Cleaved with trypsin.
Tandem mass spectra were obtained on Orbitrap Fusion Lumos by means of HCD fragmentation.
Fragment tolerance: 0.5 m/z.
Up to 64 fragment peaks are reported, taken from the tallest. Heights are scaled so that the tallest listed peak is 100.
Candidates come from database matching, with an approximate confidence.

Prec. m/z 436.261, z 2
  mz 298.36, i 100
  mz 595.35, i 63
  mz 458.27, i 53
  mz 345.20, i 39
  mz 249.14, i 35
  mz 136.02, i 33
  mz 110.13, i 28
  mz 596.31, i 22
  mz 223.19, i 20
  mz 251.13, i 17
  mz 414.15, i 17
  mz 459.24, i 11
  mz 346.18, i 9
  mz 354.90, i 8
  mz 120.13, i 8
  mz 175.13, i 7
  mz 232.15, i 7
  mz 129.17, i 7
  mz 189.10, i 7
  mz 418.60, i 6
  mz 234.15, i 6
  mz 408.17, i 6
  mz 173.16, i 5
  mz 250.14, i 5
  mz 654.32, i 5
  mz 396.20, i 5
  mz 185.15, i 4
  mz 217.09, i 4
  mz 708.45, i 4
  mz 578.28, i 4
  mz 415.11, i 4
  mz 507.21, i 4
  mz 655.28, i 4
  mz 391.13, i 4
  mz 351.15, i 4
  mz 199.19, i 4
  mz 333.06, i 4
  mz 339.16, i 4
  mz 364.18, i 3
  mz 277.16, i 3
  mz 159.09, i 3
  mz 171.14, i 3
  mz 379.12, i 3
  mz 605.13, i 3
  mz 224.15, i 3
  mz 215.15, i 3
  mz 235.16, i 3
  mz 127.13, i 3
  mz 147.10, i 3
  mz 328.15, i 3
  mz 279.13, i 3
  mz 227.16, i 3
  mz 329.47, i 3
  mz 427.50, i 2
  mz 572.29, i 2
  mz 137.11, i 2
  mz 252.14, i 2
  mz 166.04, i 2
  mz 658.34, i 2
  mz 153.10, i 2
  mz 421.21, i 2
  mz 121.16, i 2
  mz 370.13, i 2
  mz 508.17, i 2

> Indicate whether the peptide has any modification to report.
No reportable modification.

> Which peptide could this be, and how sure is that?
YIHILGR
How sure: 0.99
Lower-ranked matches: none found

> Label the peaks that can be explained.
175.13 y1+
232.15 y2+
345.20 y3+
458.27 y4+
595.35 y5+
298.36 y5++
708.45 y6+
354.90 y6++
277.16 b2+
414.15 b3+
328.15 y3-NH3+
578.28 y5-NH3+
396.20 b3-H2O+
249.14 a2+
110.13 imm. H
415.11 b3+ M+1
459.24 y4+ M+1
596.31 y5+ M+1